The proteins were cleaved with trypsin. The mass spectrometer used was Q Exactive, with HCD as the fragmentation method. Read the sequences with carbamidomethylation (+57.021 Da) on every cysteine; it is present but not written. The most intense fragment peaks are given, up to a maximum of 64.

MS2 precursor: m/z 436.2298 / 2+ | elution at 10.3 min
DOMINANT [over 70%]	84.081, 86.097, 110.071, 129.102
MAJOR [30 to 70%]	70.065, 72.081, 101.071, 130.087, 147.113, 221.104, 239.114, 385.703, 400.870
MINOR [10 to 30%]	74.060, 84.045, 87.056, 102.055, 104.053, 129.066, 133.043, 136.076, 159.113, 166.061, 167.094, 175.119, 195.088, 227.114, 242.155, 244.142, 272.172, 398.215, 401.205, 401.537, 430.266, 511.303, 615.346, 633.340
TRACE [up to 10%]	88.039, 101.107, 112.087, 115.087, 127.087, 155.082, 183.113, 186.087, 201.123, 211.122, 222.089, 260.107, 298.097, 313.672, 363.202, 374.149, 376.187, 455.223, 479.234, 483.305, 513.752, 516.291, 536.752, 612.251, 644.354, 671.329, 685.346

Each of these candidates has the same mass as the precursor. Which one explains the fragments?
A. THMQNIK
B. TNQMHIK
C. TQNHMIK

Candidate A. Count the b and y ions that match: 5 for A, 3 for B and 3 for C.

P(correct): 95%
Labelled peaks: {"86.097": "imm L/I", "84.081": "imm K-NH3", "129.102": "y1-H2O", "110.071": "imm H", "147.113": "y1", "101.071": "imm Q", "239.114": "b2", "130.087": "y1-NH3", "221.104": "b2-H2O", "385.703": "y6++", "633.340": "y5", "84.045": "imm Q-NH3", "74.060": "a1", "104.053": "imm M", "87.056": "imm N", "374.149": "internal MQN", "612.251": "b5", "101.107": "imm K"}